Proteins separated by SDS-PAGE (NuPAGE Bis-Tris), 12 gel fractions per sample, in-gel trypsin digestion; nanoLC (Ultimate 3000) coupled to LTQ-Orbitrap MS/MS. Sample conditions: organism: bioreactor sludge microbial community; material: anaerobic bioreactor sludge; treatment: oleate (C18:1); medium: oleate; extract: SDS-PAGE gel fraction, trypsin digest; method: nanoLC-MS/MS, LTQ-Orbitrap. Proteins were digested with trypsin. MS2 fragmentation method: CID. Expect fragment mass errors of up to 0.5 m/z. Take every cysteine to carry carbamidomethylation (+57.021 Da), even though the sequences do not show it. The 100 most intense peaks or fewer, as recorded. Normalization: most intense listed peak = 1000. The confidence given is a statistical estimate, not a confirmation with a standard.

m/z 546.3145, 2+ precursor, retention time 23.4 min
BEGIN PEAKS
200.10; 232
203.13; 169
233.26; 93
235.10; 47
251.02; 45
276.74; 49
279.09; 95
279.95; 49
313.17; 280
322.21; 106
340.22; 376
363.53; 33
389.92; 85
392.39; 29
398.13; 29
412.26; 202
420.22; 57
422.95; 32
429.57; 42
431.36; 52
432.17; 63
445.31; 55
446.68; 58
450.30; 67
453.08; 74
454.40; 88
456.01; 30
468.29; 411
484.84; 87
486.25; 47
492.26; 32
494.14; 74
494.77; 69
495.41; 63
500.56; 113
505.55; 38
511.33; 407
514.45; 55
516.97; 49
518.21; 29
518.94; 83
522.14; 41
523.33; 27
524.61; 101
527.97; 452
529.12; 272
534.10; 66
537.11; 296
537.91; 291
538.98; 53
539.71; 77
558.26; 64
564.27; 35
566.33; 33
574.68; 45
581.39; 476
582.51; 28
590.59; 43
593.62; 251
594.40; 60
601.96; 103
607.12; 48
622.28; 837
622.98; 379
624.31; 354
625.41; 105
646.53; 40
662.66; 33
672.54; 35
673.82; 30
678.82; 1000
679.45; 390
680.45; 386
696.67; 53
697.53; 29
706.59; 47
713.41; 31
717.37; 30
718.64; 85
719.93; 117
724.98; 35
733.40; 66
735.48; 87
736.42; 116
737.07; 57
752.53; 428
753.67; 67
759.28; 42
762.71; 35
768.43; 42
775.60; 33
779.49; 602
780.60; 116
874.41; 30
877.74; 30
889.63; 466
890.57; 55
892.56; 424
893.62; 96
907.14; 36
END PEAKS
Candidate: AQIVVLQHPS (prob. 0.99)
Mods: none; Chemical formula: C49H82N14O14; Calculated mass: 1090.6135 Da; Matched intensity: 43%; Cleavages seen: 7 of 9; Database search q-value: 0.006; Measured neutral mass: 1090.614 Da; Residues whose order the peaks leave open: A1-Q2, P9-S10
Annotation:
200.10: b2
203.13: y2
313.17: b3
322.21: y3-H2O
340.22: y3
412.26: b4
450.30: y4-H2O
468.29: y4
511.33: b5
581.39: y5
582.51: y5 M+1
624.31: b6
625.41: b6 M+1
680.45: y6
735.48: b7-NH3
752.53: b7
753.67: b7 M+1
779.49: y7
780.60: y7 M+1
889.63: b8
890.57: b8 M+1
892.56: y8
893.62: y8 M+1